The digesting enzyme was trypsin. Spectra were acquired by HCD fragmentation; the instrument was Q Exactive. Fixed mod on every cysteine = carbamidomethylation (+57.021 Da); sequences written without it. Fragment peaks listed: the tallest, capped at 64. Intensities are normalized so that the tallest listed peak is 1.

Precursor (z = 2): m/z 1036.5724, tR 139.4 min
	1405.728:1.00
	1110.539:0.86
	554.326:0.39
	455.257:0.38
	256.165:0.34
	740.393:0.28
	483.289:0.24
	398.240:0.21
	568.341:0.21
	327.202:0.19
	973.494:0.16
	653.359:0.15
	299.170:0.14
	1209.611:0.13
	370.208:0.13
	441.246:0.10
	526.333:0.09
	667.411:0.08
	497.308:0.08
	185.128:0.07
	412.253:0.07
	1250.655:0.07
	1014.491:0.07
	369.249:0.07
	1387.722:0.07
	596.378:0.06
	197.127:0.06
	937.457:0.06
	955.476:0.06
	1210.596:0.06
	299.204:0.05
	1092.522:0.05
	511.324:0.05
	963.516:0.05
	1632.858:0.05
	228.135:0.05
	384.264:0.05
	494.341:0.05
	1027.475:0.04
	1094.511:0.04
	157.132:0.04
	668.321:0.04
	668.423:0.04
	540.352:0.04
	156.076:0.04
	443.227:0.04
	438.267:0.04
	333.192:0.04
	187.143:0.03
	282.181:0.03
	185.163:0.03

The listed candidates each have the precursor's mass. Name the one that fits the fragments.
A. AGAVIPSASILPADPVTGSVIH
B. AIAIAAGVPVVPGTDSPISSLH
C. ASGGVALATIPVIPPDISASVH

Answer B: AIAIAAGVPVVPGTDSPISSLH.

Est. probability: 99%
Fragment assignments: 156.08 [y1], 157.13 [a2], 185.13 [b2], 197.13 [internal-VP], 228.14 [internal-AGV], 256.17 [b3], 299.17 [internal-AAGV], 327.20 [internal-AIAA], 369.25 [b4], 443.23 [y4], 511.32 [b6], 540.35 [a7], 568.34 [b7], 653.36 [y6], 667.41 [b8], 740.39 [y7], 1092.52 [y11-H2O], 1110.54 [y11], 1209.61 [y12], 1387.72 [y14-H2O], 1405.73 [y14], 1632.86 [y17]